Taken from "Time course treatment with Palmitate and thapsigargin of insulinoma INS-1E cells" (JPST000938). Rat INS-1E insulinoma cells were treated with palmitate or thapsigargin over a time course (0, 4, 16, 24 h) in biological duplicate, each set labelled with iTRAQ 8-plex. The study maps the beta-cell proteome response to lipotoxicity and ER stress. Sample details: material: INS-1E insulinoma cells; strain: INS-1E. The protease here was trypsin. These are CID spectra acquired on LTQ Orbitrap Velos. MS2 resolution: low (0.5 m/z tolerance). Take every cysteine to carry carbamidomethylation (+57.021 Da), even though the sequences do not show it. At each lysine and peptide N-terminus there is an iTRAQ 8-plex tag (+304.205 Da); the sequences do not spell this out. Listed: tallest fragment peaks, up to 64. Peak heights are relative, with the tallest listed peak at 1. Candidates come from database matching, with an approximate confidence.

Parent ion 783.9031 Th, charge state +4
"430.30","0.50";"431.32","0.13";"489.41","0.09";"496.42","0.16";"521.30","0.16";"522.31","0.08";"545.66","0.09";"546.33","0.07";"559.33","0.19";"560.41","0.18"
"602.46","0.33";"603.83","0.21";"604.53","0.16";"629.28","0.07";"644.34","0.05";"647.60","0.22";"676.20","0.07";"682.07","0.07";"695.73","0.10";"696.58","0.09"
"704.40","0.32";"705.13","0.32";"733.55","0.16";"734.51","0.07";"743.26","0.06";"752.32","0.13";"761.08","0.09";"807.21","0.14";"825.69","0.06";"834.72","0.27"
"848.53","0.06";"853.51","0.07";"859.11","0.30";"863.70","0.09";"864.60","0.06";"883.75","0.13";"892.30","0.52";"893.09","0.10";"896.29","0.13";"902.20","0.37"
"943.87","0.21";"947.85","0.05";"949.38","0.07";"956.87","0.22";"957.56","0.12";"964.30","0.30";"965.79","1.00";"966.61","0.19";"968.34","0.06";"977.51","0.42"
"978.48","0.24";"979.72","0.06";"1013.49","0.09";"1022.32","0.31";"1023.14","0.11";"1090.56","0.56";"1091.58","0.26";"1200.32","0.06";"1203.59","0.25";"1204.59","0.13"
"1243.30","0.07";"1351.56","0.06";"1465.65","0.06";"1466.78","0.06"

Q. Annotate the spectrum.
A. 430.30 y4, 559.33 y5, 496.42 y6(2+), 603.83 y8(2+), 647.60 y9(2+), 704.40 y10(2+), 761.08 y11(2+), 834.72 y12(2+), 892.30 y13(2+), 965.79 y14(2+), 644.34 y14(3+), 1022.32 y15(2+), 682.07 y15(3+), 521.30 b2, 848.53 b5, 977.51 b6, 489.41 b6(2+), 1090.56 b7, 1203.59 b8, 602.46 b8(2+), 1465.65 b10, 807.21 b11(2+), 863.70 b12(2+), 964.30 b14(2+), 825.69 y12-H2O(2+), 949.38 a6, 733.55 b4 or b10(2+), 431.32 y4 M+1, 978.48 b6 M+1, 1091.58 b7 M+1, 1204.59 b8 M+1, 1466.78 b10 M+1

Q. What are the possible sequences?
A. {"SEPDDELLFDFLNSSQKEPTGR": "confident"}

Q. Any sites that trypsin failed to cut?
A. The enzyme failed to cut after K17, giving a count of 1.

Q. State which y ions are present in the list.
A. y4, y5, y6, y8, y9, y10, y11, y12, y13, y14 and y15.

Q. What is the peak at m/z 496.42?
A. That peak, m/z 496.42, is y6(2+): the last 6 residues (KEPTGR), charge 2+.

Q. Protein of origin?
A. Golgin subfamily A member 5 (Golga5, Q3ZU82, Rattus norvegicus), residues 116 to 137.